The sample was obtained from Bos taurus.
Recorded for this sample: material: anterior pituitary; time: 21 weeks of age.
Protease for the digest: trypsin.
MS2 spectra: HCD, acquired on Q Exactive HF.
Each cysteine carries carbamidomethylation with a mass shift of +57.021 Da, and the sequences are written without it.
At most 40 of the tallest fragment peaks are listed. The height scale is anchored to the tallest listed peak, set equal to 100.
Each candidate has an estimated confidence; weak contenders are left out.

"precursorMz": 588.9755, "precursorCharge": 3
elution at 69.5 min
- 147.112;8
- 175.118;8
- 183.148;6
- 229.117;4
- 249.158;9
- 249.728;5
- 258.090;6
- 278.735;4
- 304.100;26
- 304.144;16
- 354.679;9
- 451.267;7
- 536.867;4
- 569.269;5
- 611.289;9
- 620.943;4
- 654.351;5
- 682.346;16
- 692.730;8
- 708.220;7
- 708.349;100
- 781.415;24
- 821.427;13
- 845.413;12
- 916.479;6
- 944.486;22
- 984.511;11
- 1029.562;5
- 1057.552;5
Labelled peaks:
175.118	y1
451.267	y3
611.289	y4
708.349	y5
354.679	y5++
821.427	y6
984.511	y7
569.269	b5
682.346	b6
781.415	b7
944.486	b8
1057.552	b9
654.351	y10-H2O++
258.090	int(PC)
Ranking:
#1 GPREELVYLPCIYR	secure, 99%
Mods: only the fixed ones; Theoretical neutral mass: 1763.9029 Da; Share of listed intensity explained: 66%; Bonds covered: 8 of 13; Protein's organism: Bos taurus; Order not shown by the fragments: G1-E5, I12-Y13